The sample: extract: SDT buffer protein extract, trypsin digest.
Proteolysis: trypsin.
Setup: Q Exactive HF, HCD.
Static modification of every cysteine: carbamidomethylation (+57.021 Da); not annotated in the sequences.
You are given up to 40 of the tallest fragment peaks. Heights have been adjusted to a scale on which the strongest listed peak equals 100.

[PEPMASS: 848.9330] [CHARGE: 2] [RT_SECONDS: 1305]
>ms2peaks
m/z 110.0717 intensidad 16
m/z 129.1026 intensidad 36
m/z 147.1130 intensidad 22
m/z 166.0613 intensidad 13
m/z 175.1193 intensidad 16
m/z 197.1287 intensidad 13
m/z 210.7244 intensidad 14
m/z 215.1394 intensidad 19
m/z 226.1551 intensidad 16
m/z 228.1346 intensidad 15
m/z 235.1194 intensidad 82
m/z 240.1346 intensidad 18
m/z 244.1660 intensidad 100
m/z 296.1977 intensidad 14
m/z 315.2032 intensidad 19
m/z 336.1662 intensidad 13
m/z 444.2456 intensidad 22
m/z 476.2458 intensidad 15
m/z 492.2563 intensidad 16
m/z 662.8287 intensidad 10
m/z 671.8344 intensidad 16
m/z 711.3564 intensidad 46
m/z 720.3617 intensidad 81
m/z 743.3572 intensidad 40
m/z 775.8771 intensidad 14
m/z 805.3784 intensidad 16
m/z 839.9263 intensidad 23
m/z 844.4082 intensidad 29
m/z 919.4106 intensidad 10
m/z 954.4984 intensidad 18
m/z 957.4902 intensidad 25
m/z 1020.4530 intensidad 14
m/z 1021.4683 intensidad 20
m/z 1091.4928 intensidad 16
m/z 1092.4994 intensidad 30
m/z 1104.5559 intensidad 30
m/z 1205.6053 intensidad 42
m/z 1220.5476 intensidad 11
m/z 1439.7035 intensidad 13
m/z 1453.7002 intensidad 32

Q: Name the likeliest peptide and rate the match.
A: KEPHTFLTPSDEAPK, 99%

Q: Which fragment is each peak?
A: y2 244.1660; internal PH 235.1194; y13++ 720.3617; y13-H2O++ 711.3564; y11 1205.6053; y7 743.3572; y1-H2O 129.1026; b13 1453.7002; y10 1104.5559; y8 844.4082; y9 957.4902; precursor-H2O++ 839.9263; y1 147.1130; y4 444.2456; y3 315.2032; internal LT 215.1394; b2-H2O 240.1346; b8 954.4984; imm H 110.0717; b4 492.2563; y12++ 671.8344; y2-H2O 226.1551; b14++ 775.8771; internal LT-H2O 197.1287; internal PHT 336.1662; y12-H2O++ 662.8287

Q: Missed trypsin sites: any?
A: 1, located after K1.

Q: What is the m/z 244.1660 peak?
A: The ion observed at m/z 244.1660 is y2. It represents the last 2 residues (PK), charge 1+.

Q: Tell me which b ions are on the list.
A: b4, b8, b13 and b14.

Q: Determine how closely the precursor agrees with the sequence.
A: Referenced to the computed m/z of 848.9307, the error is +2.7 ppm.